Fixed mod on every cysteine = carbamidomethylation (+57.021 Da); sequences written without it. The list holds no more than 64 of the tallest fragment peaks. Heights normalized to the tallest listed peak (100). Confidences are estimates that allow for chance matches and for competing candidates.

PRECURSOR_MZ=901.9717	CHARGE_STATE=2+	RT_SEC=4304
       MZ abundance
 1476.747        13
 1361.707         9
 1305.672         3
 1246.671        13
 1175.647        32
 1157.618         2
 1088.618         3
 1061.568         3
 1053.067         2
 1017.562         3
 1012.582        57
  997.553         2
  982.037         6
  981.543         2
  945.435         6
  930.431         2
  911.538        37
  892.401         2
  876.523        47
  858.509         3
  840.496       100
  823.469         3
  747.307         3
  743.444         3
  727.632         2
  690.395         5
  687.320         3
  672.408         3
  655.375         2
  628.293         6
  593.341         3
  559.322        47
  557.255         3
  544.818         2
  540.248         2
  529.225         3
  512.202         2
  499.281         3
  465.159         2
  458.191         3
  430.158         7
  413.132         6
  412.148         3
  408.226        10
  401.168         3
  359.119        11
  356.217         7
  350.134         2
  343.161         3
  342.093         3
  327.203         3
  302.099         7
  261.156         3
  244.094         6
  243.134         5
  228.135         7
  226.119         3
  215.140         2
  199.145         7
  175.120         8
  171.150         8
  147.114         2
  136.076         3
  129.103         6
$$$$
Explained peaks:
y1 175.12
y5 559.32
y6 672.41
y7 743.44
y8 840.50
y9 911.54
y10 1012.58
y11 1175.65
y12 1246.67
y13 1361.71
y14 1476.75
b2 199.15
b3 327.20
b5 557.26
b6 628.29
b8 892.40
y6-17 655.38
y8-17 823.47
b9-18 945.44
a2 171.15
internal-VQ 228.14
internal-QN[Deamidated] 244.09
internal-N[Deamidated]DA 302.10
internal-VQN[Deamidated] 343.16
internal-DAY 350.13
internal-QN[Deamidated]D 359.12
internal-QN[Deamidated]DA 430.16
internal-VQN[Deamidated]D 458.19
internal-N[Deamidated]DAY 465.16
imm Y 136.08
Proposed sequence: VVQN[Deamidated]DAYTAPALPSSIR (prob. 0.99)
Modifications: deamidation on N4 | Formula: C79H127N21O27 | Monoisotopic mass: 1801.9210 Da | Precursor mass error: +4.3 ppm | Share of listed intensity explained: 72% | Cleavages seen: 12 of 16 | Organism: Homo sapiens | Observed mass: 1801.929 Da | Residues the ladder does not order: P13-I16

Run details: Species: Homo sapiens. Conditions of this sample: treatment: SP1 motif DNA; method: label-free; digestion: trypsin and LysC. The proteins underwent trypsin digestion. MS/MS fragmentation: HCD.